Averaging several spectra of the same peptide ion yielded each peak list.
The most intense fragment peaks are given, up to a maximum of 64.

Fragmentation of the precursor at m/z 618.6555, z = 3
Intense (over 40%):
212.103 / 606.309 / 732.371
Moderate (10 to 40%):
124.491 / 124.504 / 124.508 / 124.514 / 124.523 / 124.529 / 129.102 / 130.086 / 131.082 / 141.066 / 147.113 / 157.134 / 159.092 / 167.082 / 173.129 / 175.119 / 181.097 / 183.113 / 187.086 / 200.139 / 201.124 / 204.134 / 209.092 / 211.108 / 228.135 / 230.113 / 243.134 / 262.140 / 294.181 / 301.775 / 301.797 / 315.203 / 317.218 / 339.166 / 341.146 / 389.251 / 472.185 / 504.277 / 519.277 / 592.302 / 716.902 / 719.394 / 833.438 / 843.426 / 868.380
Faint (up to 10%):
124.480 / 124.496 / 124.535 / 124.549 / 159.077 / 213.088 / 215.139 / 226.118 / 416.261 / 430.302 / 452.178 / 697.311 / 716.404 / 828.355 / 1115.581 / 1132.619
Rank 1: GTAIS(ph)LVEAHDHLLLGK
Conf.: 70%
Not ruled out: GT(ph)AISLVEAHDHLLLGK (15%)
Positional isomers that this scan does not fully resolve.
Protein match: ATP-dependent RNA helicase SrmB (srmB, P21507)
Taxon: Escherichia coli
What each peak is, taking the likeliest candidate:
mz,ion
129.102,y1-H2O
130.086,y1-NH3
131.082,a2
141.066,b2-H2O
147.113,y1
159.077,b2
204.134,y2
212.103,b3-H2O
230.113,b3
317.218,y3
430.302,y4
1115.581,y10-NH3
1132.619,y10

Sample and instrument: This sample is of Escherichia coli origin. For these spectra the fragmentation method was HCD.